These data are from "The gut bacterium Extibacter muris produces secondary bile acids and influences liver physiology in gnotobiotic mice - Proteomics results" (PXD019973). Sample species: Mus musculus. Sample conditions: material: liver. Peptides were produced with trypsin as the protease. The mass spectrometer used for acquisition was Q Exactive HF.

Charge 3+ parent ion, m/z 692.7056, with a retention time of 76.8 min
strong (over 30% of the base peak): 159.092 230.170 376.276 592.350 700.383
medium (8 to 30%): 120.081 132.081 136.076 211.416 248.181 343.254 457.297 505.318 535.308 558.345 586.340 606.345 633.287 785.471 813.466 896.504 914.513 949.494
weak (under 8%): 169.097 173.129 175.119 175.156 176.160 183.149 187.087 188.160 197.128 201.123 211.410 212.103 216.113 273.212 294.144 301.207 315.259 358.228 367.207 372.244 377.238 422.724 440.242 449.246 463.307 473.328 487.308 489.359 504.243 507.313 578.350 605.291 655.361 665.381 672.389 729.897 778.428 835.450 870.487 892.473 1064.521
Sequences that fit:
- [+229.1629]-LNENLTVNGGGWSEK[+229.1629]: highly likely, 90%
Chemical formula: C85[13C]8H148N22[15N]2O29
Theoretical neutral mass: 2075.1053 Da
Matched intensity: 66%
Backbone bonds with an ion: 13 of 14
Taxon: Mus musculus
Observed mass: 2075.095 Da
Annotated peaks:
- 376.276: y1
- 505.318: y2
- 592.350: y3
- 778.428: y4
- 835.450: y5
- 892.473: y6
- 949.494: y7
- 343.254: b1
- 457.297: b2
- 586.340: b3
- 700.383: b4
- 813.466: b5
- 914.513: b6
- 487.308: y2-H2O
- 896.504: b6-H2O
- 315.259: a1
- 558.345: a3
- 672.389: a4
- 785.471: a5
- 173.129: internal-TV-CO
- 201.123: internal-TV
- 159.092: W immonium
- 230.170: cleaved tag